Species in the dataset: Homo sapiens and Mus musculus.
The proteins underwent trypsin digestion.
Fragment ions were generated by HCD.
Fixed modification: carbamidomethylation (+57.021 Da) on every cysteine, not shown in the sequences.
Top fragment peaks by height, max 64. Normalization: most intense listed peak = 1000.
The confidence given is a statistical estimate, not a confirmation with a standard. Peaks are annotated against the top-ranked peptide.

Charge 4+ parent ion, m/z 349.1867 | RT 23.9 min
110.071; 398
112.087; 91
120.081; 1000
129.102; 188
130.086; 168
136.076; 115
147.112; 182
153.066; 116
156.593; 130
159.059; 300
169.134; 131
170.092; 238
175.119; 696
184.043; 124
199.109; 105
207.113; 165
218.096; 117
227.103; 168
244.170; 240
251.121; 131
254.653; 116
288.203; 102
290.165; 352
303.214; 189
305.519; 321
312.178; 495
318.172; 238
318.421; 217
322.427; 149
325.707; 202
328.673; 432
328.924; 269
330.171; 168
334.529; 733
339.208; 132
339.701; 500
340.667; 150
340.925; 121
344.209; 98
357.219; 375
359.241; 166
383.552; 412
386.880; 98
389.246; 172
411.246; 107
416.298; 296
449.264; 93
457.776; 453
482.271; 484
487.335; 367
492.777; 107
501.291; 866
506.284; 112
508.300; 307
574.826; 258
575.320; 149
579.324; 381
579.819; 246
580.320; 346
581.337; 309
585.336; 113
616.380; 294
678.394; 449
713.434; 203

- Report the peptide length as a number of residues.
  11 residues long.

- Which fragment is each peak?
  {"175.119": "y1 +R", "312.178": "y2 +H", "156.593": "y2++", "411.246": "y3 +V", "508.300": "y4 +P", "254.653": "y4++", "389.246": "y6++ +RL", "457.776": "y7++ +H", "305.519": "y7+++", "501.291": "y8++ +S", "334.529": "y8+++", "574.826": "y9++ +F", "383.552": "y9+++", "449.264": "y7-NH3++", "492.777": "y8-NH3++", "218.096": "a2", "110.071": "immonium H", "112.087": "immonium R-NH3", "120.081": "immonium F"}

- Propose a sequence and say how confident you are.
  NMFSHRLPVHR
Certainty: 0.99

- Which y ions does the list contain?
  y1, y2, y3, y4, y6, y7, y8 and y9.

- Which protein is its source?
  Phosphatidylinositol 5-phosphate 4-kinase type-2 gamma (PIP4K2C, Q8TBX8, Homo sapiens), residues 205 to 215 (other genes whose proteins hold it: 1).